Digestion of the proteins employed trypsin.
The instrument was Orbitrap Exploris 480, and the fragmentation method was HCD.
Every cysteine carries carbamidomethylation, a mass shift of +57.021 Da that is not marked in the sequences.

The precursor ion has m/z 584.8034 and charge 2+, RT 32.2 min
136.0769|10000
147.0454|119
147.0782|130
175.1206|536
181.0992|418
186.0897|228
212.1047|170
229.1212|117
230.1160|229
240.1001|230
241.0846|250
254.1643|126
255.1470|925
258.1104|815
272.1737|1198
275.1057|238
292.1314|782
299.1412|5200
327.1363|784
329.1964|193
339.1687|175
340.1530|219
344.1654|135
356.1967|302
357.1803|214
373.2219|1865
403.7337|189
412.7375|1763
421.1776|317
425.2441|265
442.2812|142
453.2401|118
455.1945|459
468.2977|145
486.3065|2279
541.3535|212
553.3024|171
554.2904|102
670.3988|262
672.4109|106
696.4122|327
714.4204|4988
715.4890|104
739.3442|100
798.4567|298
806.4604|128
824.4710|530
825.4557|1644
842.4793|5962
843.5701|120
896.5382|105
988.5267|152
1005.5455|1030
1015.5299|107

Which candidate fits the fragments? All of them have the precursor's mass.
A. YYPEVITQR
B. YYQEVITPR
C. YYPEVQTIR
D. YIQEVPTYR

The answer is B, YYQEVITPR.

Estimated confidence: 0.99
Fragment assignments: 136.0769 = immonium Y | 175.1206 = y1+ | 229.1212 = EV internal | 230.1160 = QE-CO internal | 240.1001 = QE-H2O internal | 254.1643 = y2-H2O+ | 255.1470 = y2-NH3+ | 258.1104 = QE internal | 272.1737 = y2+ | 292.1314 = YQ internal | 299.1412 = a2+ | 327.1363 = b2+ | 339.1687 = QEV-H2O internal | 356.1967 = y3-NH3+ | 357.1803 = QEV internal | 373.2219 = y3+ | 412.7375 = y7-H2O++ | 421.1776 = YQE internal | 455.1945 = b3+ | 468.2977 = y4-H2O+ | 486.3065 = y4+ | 696.4122 = y6-H2O+ | 714.4204 = y6+ | 824.4710 = y7-H2O+ | 825.4557 = y7-NH3+ | 842.4793 = y7+ | 1005.5455 = y8+